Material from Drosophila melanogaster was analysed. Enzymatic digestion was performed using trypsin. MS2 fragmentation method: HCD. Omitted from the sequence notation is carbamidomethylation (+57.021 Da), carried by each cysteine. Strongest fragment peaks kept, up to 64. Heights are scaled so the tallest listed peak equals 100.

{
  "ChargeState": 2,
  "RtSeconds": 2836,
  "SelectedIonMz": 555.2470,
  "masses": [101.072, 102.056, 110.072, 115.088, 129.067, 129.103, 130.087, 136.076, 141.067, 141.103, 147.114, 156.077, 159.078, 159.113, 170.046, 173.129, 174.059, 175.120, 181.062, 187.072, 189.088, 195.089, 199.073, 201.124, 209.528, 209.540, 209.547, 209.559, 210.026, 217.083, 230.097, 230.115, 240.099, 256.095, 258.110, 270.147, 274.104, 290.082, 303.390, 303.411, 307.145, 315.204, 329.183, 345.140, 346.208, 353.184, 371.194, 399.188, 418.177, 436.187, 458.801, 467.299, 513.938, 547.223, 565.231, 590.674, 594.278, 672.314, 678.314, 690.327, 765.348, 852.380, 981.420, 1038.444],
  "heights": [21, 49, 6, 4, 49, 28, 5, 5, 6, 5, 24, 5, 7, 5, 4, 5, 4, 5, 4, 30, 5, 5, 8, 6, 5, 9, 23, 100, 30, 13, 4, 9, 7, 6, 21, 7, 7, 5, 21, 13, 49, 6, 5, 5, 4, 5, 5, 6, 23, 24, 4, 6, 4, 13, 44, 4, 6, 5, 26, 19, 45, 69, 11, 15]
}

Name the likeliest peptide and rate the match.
{"AGESSLEECK": 0.99}

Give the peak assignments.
{"a2": 101.072, "imm E": 102.056, "b2": 129.067, "y1-H2O": 129.103, "y1-NH3": 130.087, "y1": 147.114, "GE-CO internal": 159.078, "SL-CO internal": 173.129, "GE internal": 187.072, "ES-CO internal": 189.088, "ES-H2O internal": 199.073, "SL internal": 201.124, "ES internal": 217.083, "a3": 230.115, "b3-H2O": 240.099, "GES-H2O internal": 256.095, "b3": 258.110, "GES internal": 274.104, "EC internal": 290.082, "y2": 307.145, "b4": 345.140, "y3-H2O": 418.177, "y3": 436.187, "y4-H2O": 547.223, "y4": 565.231, "y5": 678.314, "y6": 765.348, "y7": 852.380, "y8": 981.420, "y9": 1038.444}

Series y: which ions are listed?
y1, y2, y3, y4, y5, y6, y7, y8 and y9.

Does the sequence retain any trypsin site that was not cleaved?
It has none.